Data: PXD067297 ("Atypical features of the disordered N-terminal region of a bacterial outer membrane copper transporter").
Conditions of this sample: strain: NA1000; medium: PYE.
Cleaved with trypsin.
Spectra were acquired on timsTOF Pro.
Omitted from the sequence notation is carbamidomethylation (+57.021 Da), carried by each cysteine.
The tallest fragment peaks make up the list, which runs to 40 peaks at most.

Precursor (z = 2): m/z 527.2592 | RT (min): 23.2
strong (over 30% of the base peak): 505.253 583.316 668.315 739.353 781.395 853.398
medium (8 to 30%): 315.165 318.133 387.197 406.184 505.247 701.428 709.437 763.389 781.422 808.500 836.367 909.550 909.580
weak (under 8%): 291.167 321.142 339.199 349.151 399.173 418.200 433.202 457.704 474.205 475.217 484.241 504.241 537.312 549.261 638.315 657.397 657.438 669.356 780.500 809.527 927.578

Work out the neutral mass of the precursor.
M = (m/z − 1.00728) × 2 = 1052.504 Da.

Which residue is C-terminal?
Arginine, written R.

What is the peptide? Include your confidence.
SLNAYVACR (high)

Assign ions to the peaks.
b3 = 315.165 | internal NAY = 349.151 | y3 = 406.184 | y4 = 505.253 | b5 = 549.261 | y5 = 668.315 | y6 = 739.353 | y7-NH3 = 836.367 | y7 = 853.398

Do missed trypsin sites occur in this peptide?
Count: 0.

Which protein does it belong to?
Zinc uptake regulation protein (CCNA_00362, A0A0H3C4D3), residues 96 to 104.

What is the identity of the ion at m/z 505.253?
Identity of m/z 505.253: y4 - the last 4 residues (VACR), charge 1+.